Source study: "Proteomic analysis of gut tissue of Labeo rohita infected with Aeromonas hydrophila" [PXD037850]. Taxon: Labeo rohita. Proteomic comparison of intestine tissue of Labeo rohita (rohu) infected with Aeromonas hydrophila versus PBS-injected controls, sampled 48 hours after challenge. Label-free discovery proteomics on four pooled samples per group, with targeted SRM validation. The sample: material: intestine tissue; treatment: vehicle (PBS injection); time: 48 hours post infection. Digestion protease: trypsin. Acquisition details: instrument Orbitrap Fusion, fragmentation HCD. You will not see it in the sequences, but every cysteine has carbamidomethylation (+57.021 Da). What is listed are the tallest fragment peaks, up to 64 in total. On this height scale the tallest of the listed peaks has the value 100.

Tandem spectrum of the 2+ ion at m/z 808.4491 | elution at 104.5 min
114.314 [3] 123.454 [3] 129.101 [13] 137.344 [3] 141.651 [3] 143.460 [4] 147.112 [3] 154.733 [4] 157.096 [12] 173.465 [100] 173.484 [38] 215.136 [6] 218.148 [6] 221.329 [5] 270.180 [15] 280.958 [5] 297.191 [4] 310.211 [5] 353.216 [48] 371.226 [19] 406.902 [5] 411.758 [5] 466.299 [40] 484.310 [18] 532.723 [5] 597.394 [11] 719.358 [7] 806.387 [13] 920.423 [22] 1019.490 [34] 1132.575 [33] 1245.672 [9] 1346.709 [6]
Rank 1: (+43.01)-ILTLLVNSSGEEVAK
P(correct): 0.90
Modifications: carbamylation on the N-terminus
Formula: C70H122N18O25
Theoretical neutral mass: 1614.8829 Da
Bonds covered: 10 of 14
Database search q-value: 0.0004
Measured neutral mass: 1614.884 Da
Residues whose order the peaks leave open: S9-V13
Identified fragments: {"353.216": "b3-H2O+", "466.299": "b4-H2O+", "1019.490": "y10+", "1132.575": "y11+", "920.423": "y9+", "371.226": "b3+", "484.310": "b4+", "270.180": "b2+", "806.387": "y8+", "129.101": "a1+", "157.096": "b1+", "597.394": "b5+", "1245.672": "y12+", "719.358": "y7+", "215.136": "int LT", "218.148": "y2+", "1346.709": "y13+", "147.112": "y1+"}